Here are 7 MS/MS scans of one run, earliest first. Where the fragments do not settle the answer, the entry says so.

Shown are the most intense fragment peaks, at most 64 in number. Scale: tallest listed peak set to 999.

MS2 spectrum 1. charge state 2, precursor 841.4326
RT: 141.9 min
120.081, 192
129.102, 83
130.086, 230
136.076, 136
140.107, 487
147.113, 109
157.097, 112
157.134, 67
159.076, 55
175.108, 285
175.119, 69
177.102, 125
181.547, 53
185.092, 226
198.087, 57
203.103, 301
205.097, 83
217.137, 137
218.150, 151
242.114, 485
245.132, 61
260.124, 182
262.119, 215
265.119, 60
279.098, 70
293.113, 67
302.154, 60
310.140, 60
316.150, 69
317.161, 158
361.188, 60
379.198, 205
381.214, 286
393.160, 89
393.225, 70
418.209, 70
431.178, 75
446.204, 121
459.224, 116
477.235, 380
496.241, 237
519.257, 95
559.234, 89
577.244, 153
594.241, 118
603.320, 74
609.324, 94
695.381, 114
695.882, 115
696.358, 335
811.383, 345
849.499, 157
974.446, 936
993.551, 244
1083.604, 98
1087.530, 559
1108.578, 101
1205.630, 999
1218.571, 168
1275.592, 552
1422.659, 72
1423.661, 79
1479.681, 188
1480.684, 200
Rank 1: YEK[Propionyl]PDGSPVFIAFR (prob. 90%)
Modifications: propionylation on K3
Chemical formula: C80H116N18O22
Calculated monoisotopic mass: 1680.8512 Da
Precursor mass error: -0.3 ppm
Protein: CD166 antigen (ALCAM, Q13740)
Marked peaks:
120.081, 192 imm F
129.102, 83 unknown
130.086, 230 unknown
136.076, 136 imm Y
140.107, 487 unknown
147.113, 109 unknown
157.097, 112 unknown
157.134, 67 unknown
159.076, 55 unknown
175.108, 285 unknown
175.119, 69 y(1)
177.102, 125 unknown
181.547, 53 unknown
185.092, 226 unknown
198.087, 57 unknown
203.103, 301 unknown
205.097, 83 unknown
217.137, 137 unknown
218.150, 151 unknown
242.114, 485 int. GSP
245.132, 61 unknown
260.124, 182 unknown
262.119, 215 unknown
265.119, 60 a(2)
279.098, 70 unknown
293.113, 67 b(2)
302.154, 60 unknown
310.140, 60 unknown
316.150, 69 unknown
317.161, 158 unknown
361.188, 60 unknown
379.198, 205 unknown
381.214, 286 unknown
393.160, 89 unknown
393.225, 70 y(3)
418.209, 70 unknown
431.178, 75 unknown
446.204, 121 unknown
459.224, 116 b(3)-H2O
477.235, 380 b(3)
496.241, 237 unknown
519.257, 95 unknown
559.234, 89 unknown
577.244, 153 unknown
594.241, 118 unknown
603.320, 74 y(11)++
609.324, 94 unknown
695.381, 114 y(12)++
695.882, 115 y(12)++ M+1
696.358, 335 unknown
811.383, 345 unknown
849.499, 157 y(7)
974.446, 936 unknown
993.551, 244 y(9)
1083.604, 98 unknown
1087.530, 559 unknown
1108.578, 101 y(10)
1205.630, 999 y(11)
1218.571, 168 unknown
1275.592, 552 unknown
1422.659, 72 unknown
1423.661, 79 unknown
1479.681, 188 unknown
1480.684, 200 unknown

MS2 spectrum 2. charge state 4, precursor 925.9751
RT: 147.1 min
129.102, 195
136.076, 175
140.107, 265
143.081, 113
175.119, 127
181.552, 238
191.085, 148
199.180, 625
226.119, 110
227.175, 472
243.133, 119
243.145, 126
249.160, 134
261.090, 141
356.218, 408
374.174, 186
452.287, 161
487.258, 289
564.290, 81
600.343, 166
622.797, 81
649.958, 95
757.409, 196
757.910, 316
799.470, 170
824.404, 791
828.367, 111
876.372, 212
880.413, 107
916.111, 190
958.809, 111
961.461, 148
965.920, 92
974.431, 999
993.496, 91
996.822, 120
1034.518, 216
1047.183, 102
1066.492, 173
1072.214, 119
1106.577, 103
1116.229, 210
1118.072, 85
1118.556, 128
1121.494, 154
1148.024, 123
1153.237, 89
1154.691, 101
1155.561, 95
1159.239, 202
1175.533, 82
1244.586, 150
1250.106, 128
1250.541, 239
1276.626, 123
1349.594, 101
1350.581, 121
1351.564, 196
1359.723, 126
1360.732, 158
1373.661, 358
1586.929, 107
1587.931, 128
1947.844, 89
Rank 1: LLEMILNKPGLK[Propionyl]YK[Propionyl]PVC[Carbamidomethyl]NQVEC[Carbamidomethyl]HPYFNQR (prob. 80%)
Marked peaks:
129.102, 195 unknown
136.076, 175 imm Y
140.107, 265 unknown
143.081, 113 unknown
175.119, 127 y(1)
181.552, 238 unknown
191.085, 148 unknown
199.180, 625 a(2)
226.119, 110 unknown
227.175, 472 b(2)
243.133, 119 int. LE
243.145, 126 int. NK
249.160, 134 unknown
261.090, 141 int. EM
356.218, 408 b(3)
374.174, 186 int. LEM
452.287, 161 int. PGLK[Propionyl]
487.258, 289 b(4)
564.290, 81 y(4)
600.343, 166 b(5)
622.797, 81 unknown
649.958, 95 y(15)+++
757.409, 196 unknown
757.910, 316 unknown
799.470, 170 int. PGLK[Propionyl]YK[Propionyl]
824.404, 791 y(6)
828.367, 111 unknown
876.372, 212 y(13)++
880.413, 107 unknown
916.111, 190 y(21)+++
958.809, 111 y(22)+++
961.461, 148 y(7)
965.920, 92 y(15)-NH3++
974.431, 999 y(15)++
993.496, 91 unknown
996.822, 120 y(23)+++
1034.518, 216 y(24)+++
1047.183, 102 unknown
1066.492, 173 y(16)++
1072.214, 119 y(25)+++
1106.577, 103 unknown
1116.229, 210 unknown
1118.072, 85 unknown
1118.556, 128 unknown
1121.494, 154 y(8)
1148.024, 123 y(17)++
1153.237, 89 unknown
1154.691, 101 unknown
1155.561, 95 unknown
1159.239, 202 unknown
1175.533, 82 unknown
1244.586, 150 unknown
1250.106, 128 unknown
1250.541, 239 y(9)
1276.626, 123 unknown
1349.594, 101 y(10)
1350.581, 121 unknown
1351.564, 196 unknown
1359.723, 126 unknown
1360.732, 158 unknown
1373.661, 358 y(21)++
1586.929, 107 unknown
1587.931, 128 unknown
1947.844, 89 y(15)

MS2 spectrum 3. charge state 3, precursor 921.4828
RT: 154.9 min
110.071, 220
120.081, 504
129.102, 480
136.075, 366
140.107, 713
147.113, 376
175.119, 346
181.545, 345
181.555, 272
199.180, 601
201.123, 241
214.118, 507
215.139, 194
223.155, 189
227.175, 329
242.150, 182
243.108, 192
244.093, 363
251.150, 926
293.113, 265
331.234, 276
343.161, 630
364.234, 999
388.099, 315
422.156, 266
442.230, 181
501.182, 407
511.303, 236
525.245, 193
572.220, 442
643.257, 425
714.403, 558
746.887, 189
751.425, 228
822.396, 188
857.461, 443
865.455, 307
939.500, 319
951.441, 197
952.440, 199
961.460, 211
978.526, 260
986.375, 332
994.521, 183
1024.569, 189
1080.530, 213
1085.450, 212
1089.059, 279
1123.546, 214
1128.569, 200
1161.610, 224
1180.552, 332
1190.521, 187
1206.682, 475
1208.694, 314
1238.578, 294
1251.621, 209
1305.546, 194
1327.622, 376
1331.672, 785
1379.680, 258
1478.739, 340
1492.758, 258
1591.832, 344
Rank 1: VNEVNQFAAK[Propionyl]LIQEQHPEEELIK (prob. 35%)
Marked peaks:
110.071, 220 imm H
120.081, 504 imm F
129.102, 480 y(1)-H2O
136.075, 366 unknown
140.107, 713 unknown
147.113, 376 y(1)
175.119, 346 unknown
181.545, 345 unknown
181.555, 272 unknown
199.180, 601 unknown
201.123, 241 unknown
214.118, 507 b(2)
215.139, 194 unknown
223.155, 189 unknown
227.175, 329 unknown
242.150, 182 unknown
243.108, 192 unknown
244.093, 363 unknown
251.150, 926 unknown
293.113, 265 unknown
331.234, 276 unknown
343.161, 630 b(3)
364.234, 999 unknown
388.099, 315 unknown
422.156, 266 unknown
442.230, 181 b(4)
501.182, 407 unknown
511.303, 236 unknown
525.245, 193 unknown
572.220, 442 unknown
643.257, 425 unknown
714.403, 558 unknown
746.887, 189 y(12)++
751.425, 228 unknown
822.396, 188 unknown
857.461, 443 y(7)
865.455, 307 unknown
939.500, 319 unknown
951.441, 197 unknown
952.440, 199 unknown
961.460, 211 unknown
978.526, 260 unknown
986.375, 332 unknown
994.521, 183 y(8)
1024.569, 189 unknown
1080.530, 213 unknown
1085.450, 212 unknown
1089.059, 279 unknown
1123.546, 214 unknown
1128.569, 200 unknown
1161.610, 224 unknown
1180.552, 332 unknown
1190.521, 187 unknown
1206.682, 475 unknown
1208.694, 314 unknown
1238.578, 294 unknown
1251.621, 209 y(10)
1305.546, 194 unknown
1327.622, 376 unknown
1331.672, 785 unknown
1379.680, 258 y(11)
1478.739, 340 unknown
1492.758, 258 y(12)
1591.832, 344 unknown

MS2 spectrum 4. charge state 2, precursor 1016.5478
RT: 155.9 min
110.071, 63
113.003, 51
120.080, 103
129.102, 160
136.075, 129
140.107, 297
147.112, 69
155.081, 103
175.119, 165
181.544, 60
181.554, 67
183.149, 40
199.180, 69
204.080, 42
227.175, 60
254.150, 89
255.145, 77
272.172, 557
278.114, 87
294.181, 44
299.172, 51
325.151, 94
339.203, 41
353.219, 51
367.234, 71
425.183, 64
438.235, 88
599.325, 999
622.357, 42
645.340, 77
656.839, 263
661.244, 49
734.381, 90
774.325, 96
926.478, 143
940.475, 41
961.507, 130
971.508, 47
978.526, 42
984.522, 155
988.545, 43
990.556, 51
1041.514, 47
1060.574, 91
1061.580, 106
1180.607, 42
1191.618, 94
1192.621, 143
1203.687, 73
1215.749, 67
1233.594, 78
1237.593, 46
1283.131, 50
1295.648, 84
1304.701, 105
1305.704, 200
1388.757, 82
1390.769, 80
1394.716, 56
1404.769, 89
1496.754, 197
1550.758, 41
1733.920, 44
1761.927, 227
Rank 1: LSK[Propionyl]NEVLMVNIGSLSTGGR isolated at M+1 (prob. 40%)
Marked peaks:
110.071, 63 unknown
113.003, 51 unknown
120.080, 103 unknown
129.102, 160 unknown
136.075, 129 unknown
140.107, 297 unknown
147.112, 69 unknown
155.081, 103 unknown
175.119, 165 y(1)
181.544, 60 unknown
181.554, 67 unknown
183.149, 40 unknown
199.180, 69 unknown
204.080, 42 unknown
227.175, 60 unknown
254.150, 89 unknown
255.145, 77 unknown
272.172, 557 unknown
278.114, 87 unknown
294.181, 44 unknown
299.172, 51 unknown
325.151, 94 unknown
339.203, 41 unknown
353.219, 51 unknown
367.234, 71 b(3)-H2O
425.183, 64 unknown
438.235, 88 unknown
599.325, 999 unknown
622.357, 42 unknown
645.340, 77 unknown
656.839, 263 unknown
661.244, 49 unknown
734.381, 90 y(8)
774.325, 96 unknown
926.478, 143 unknown
940.475, 41 unknown
961.507, 130 y(10)
971.508, 47 unknown
978.526, 42 unknown
984.522, 155 unknown
988.545, 43 unknown
990.556, 51 unknown
1041.514, 47 unknown
1060.574, 91 y(11)
1061.580, 106 y(11) M+1
1180.607, 42 unknown
1191.618, 94 y(12)
1192.621, 143 y(12) M+1
1203.687, 73 unknown
1215.749, 67 unknown
1233.594, 78 unknown
1237.593, 46 unknown
1283.131, 50 unknown
1295.648, 84 unknown
1304.701, 105 y(13)
1305.704, 200 y(13) M+1
1388.757, 82 unknown
1390.769, 80 unknown
1394.716, 56 unknown
1404.769, 89 unknown
1496.754, 197 unknown
1550.758, 41 unknown
1733.920, 44 unknown
1761.927, 227 unknown

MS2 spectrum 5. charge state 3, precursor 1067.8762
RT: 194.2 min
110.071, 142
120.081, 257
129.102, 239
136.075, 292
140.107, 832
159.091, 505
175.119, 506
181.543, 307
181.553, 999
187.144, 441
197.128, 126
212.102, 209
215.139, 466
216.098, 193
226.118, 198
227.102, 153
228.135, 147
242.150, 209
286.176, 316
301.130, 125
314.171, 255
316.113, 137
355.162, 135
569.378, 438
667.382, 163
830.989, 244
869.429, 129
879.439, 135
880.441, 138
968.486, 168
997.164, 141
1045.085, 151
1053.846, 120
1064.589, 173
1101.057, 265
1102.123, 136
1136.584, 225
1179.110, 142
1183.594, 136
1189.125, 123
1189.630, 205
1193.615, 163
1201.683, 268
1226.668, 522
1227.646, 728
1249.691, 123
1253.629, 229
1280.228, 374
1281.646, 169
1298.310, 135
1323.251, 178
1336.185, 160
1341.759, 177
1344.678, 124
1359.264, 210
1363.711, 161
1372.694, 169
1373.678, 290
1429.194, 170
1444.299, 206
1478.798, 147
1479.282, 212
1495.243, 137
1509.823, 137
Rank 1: unknown

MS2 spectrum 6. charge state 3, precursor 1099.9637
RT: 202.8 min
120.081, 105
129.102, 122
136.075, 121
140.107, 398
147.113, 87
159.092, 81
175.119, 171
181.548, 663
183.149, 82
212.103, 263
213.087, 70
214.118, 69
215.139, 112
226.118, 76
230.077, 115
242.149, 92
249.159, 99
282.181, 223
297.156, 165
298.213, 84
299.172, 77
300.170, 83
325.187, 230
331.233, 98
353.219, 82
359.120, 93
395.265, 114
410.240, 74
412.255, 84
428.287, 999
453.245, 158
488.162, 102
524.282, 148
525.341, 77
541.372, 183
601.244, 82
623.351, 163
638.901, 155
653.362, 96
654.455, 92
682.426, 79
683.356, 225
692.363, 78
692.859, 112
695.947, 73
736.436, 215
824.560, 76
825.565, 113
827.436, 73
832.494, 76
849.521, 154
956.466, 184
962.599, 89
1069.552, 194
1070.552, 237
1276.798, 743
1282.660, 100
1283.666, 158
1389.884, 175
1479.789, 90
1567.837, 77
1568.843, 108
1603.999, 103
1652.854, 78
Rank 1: NDEELNKLLGGVTIAQGGVLPNIQAVLLPK[Propionyl]K (prob. 90%)
Modifications: propionylation on K30
Chemical formula: C148H253N39O45
Calculated monoisotopic mass: 3296.8708 Da
Precursor mass error: -0.5 ppm
Marked peaks:
120.081, 105 unknown
129.102, 122 y(1)-H2O
136.075, 121 unknown
140.107, 398 unknown
147.113, 87 y(1)
159.092, 81 unknown
175.119, 171 unknown
181.548, 663 unknown
183.149, 82 unknown
212.103, 263 unknown
213.087, 70 unknown
214.118, 69 int. GGV
215.139, 112 unknown
226.118, 76 unknown
230.077, 115 b(2)
242.149, 92 unknown
249.159, 99 unknown
282.181, 223 unknown
297.156, 165 unknown
298.213, 84 unknown
299.172, 77 int. QAV
300.170, 83 unknown
325.187, 230 int. LPN
331.233, 98 y(2)
353.219, 82 unknown
359.120, 93 b(3)
395.265, 114 int. LPK[Propionyl]
410.240, 74 unknown
412.255, 84 int. IQAV
428.287, 999 y(3)
453.245, 158 int. PNIQ
488.162, 102 b(4)
524.282, 148 int. PNIQA
525.341, 77 unknown
541.372, 183 y(4)
601.244, 82 b(5)
623.351, 163 int. PNIQAV
638.901, 155 y(11)++
653.362, 96 unknown
654.455, 92 y(5)
682.426, 79 unknown
683.356, 225 b(13)-H2O++
692.363, 78 b(13)++
692.859, 112 b(13)++ M+1
695.947, 73 unknown
736.436, 215 unknown
824.560, 76 y(7)
825.565, 113 unknown
827.436, 73 unknown
832.494, 76 unknown
849.521, 154 unknown
956.466, 184 b(8)
962.599, 89 unknown
1069.552, 194 b(9)
1070.552, 237 b(9) M+1
1276.798, 743 y(11)
1282.660, 100 b(12)
1283.666, 158 unknown
1389.884, 175 y(12)
1479.789, 90 unknown
1567.837, 77 b(15)
1568.843, 108 b(15) M+1
1603.999, 103 unknown
1652.854, 78 unknown

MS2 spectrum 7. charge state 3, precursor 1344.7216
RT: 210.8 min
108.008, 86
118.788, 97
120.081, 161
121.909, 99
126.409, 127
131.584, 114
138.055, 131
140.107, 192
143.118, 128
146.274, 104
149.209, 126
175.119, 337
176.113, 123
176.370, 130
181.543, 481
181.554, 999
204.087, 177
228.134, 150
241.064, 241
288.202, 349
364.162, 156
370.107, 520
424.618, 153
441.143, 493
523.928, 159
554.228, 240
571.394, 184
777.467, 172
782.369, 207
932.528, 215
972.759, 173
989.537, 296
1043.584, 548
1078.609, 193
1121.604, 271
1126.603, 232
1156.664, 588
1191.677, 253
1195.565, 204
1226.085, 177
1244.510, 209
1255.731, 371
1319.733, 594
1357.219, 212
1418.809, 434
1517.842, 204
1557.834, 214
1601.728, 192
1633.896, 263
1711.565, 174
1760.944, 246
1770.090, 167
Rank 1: VVKGEK[Propionyl]SFFLQPGEQLEQGIQDVYVLSEQQGLLLR isolated at M+1 (prob. 20%) or VVK[Propionyl]GEKSFFLQPGEQLEQGIQDVYVLSEQQGLLLR isolated at M+1 (prob. 20%)
Marked peaks for the first candidate:
108.008, 86 unknown
118.788, 97 unknown
120.081, 161 imm F
121.909, 99 unknown
126.409, 127 unknown
131.584, 114 unknown
138.055, 131 unknown
140.107, 192 unknown
143.118, 128 unknown
146.274, 104 unknown
149.209, 126 unknown
175.119, 337 y(1)
176.113, 123 unknown
176.370, 130 unknown
181.543, 481 unknown
181.554, 999 unknown
204.087, 177 unknown
228.134, 150 unknown
241.064, 241 unknown
288.202, 349 y(2)
364.162, 156 unknown
370.107, 520 unknown
424.618, 153 unknown
441.143, 493 unknown
523.928, 159 unknown
554.228, 240 unknown
571.394, 184 y(5)
777.467, 172 unknown
782.369, 207 unknown
932.528, 215 unknown
972.759, 173 unknown
989.537, 296 unknown
1043.584, 548 y(9)
1078.609, 193 unknown
1121.604, 271 unknown
1126.603, 232 unknown
1156.664, 588 y(10)
1191.677, 253 b(10)
1195.565, 204 unknown
1226.085, 177 unknown
1244.510, 209 unknown
1255.731, 371 y(11)
1319.733, 594 b(11)
1357.219, 212 unknown
1418.809, 434 y(12)
1517.842, 204 unknown
1557.834, 214 unknown
1601.728, 192 unknown
1633.896, 263 unknown
1711.565, 174 unknown
1760.944, 246 y(15)
1770.090, 167 unknown

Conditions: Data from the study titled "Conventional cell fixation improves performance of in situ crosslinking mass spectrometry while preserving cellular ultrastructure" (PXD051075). Organisms in this study: Escherichia coli and Homo sapiens. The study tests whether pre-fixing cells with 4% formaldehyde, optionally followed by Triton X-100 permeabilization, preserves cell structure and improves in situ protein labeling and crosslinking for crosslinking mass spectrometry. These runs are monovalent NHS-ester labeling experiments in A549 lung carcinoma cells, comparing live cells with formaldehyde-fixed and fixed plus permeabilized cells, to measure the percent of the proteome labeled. Sample conditions: strain: A549; material: cells; treatment: 4% formaldehyde fixation; dose: 1 mM labeling reagent; time: 30 min labeling; medium: Ham's F-12K with 10% FBS. Enzyme: trypsin. The instrument in this experiment was Orbitrap Eclipse; ions were fragmented by HCD.